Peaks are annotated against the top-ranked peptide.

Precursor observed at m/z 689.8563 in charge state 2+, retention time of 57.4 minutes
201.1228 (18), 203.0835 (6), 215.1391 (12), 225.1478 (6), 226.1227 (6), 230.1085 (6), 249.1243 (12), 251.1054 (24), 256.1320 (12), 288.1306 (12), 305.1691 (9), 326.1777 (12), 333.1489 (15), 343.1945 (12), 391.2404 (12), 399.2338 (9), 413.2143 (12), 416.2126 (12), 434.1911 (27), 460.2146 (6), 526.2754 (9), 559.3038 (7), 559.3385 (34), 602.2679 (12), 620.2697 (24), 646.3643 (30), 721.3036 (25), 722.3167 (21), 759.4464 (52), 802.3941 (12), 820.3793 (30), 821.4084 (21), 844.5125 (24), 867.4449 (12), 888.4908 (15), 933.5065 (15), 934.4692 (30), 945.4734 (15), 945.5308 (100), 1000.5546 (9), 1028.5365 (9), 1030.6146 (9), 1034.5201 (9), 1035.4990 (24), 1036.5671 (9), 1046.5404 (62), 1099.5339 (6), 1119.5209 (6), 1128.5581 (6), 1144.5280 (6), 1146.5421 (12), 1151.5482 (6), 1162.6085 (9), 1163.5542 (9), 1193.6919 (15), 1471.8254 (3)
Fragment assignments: internal SPA 256.1320; y_3 391.2404; b_7-H2O 602.2679; b_7 620.2697; y_6 646.3643; y_7 759.4464; b_9 820.3793; y_8 888.4908; y_10-H2O 1028.5365; b_12 1119.5209
Best candidate: GGAFTGEISPAMIK [almost certain]
Mods: none
Chemical formula: C61H99N15O19S
Theoretical neutral mass: 1377.6962 Da
Error: +1.3 ppm
Share of listed intensity explained: 22%
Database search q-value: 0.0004
Precursor neutral mass: 1377.698 Da
Stretches of unproven order: G1-G6, P10-A11, I13-K14

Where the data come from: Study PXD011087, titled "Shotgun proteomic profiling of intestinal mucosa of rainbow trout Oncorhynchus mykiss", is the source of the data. Source species: Oncorhynchus mykiss. The protease here was trypsin. What were the spectra measured on? TripleTOF 5600.